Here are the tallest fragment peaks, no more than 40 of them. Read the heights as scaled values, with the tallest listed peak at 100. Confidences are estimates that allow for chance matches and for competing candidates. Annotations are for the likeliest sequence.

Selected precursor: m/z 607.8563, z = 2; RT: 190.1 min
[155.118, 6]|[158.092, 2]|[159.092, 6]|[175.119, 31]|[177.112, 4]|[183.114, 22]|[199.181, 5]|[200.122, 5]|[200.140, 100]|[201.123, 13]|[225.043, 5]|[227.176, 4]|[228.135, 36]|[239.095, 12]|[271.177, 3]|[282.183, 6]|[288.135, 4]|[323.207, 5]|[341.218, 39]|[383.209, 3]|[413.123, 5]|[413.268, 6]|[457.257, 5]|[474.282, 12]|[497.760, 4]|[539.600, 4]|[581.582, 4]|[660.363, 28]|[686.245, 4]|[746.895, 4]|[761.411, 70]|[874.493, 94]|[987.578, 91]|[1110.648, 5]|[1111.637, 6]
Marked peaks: {"175.119": "y1 +R", "474.282": "y3 +WL", "660.363": "y4 +W", "761.411": "y5 +T", "874.493": "y6 +L", "987.578": "y7 +L", "228.135": "b2 +NL", "341.218": "b3 +L", "158.092": "y1-NH3", "271.177": "y2-NH3", "457.257": "y3-NH3", "323.207": "b3-H2O", "200.140": "a2", "199.181": "internal-LL-CO", "227.176": "internal-LL", "288.135": "internal-TW", "159.092": "imm(W)"}
Rank 1: NLLLTWWLR (very high)
PTMs: none | Error: +0.7 ppm | Explained intensity: 82% | Protein match: Platelet-derived growth factor D (Pdgfd, Q925I7) | Taxon: Mus musculus | Neutral mass: 1213.698 Da | Residues whose order the peaks leave open: N1-L2, W7-L8

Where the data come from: The specimen is from Mus musculus. The study asks how the kinase inhibitor dasatinib injures kidney podocytes and causes glomerular toxicity. Differentiated, conditionally immortalized mouse podocytes were treated for 1 h with 2 µM dasatinib or DMSO vehicle (3 replicates each). Tyrosine-phosphorylated proteins were enriched and quantified by label-free spectral counting. Sample conditions: strain: conditionally immortalized mouse podocyte line; material: differentiated podocytes (cultured cells); treatment: dasatinib; dose: 2 µM; time: 1 h treatment; extract: phosphotyrosine immunoprecipitation, in-gel trypsin digest. Digestion: trypsin. Instrument for these spectra: Q Exactive.